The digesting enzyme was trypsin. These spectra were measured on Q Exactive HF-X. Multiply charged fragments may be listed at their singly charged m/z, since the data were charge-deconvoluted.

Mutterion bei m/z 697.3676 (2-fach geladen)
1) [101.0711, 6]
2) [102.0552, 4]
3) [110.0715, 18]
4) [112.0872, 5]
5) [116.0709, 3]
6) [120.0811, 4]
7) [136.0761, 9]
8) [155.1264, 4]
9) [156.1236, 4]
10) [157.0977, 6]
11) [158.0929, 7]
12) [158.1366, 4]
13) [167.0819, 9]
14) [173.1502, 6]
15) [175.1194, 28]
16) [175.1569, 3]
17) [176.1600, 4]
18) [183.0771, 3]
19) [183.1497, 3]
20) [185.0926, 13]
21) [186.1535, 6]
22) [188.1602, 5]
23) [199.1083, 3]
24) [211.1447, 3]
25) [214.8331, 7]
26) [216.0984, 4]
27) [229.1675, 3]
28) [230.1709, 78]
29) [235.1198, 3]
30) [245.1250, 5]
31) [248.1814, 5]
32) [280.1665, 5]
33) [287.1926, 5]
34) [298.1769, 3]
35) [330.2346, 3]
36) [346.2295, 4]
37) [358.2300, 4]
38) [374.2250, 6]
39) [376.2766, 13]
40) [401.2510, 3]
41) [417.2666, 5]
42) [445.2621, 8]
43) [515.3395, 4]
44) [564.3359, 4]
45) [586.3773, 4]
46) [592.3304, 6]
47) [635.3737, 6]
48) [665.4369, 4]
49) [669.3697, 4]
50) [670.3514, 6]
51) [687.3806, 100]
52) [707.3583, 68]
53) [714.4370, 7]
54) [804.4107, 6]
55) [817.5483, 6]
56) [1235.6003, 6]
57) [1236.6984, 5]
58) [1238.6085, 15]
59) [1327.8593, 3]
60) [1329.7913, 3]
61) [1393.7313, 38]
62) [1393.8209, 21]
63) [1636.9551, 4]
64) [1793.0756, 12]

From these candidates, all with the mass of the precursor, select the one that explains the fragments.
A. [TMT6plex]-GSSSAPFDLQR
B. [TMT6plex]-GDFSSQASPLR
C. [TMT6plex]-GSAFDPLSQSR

C: [TMT6plex]-GSAFDPLSQSR.

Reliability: firm
Peak identities:
m/z 101.0711: immonium Q
m/z 112.0872: immonium R-NH3
m/z 120.0811: immonium F
m/z 158.0929: y1-NH3
m/z 175.1194: y1
m/z 230.1709: tag ion
m/z 245.1250: y2-NH3
m/z 280.1665: int PLS-H2O
m/z 287.1926: b1
m/z 298.1769: int PLS
m/z 346.2295: a2
m/z 374.2250: b2
m/z 417.2666: a3
m/z 445.2621: b3
m/z 564.3359: a4
m/z 592.3304: b4
m/z 669.3697: y6-H2O
m/z 670.3514: y6-NH3
m/z 687.3806: y6
m/z 707.3583: b5
m/z 804.4107: b6
m/z 1393.7313: precursor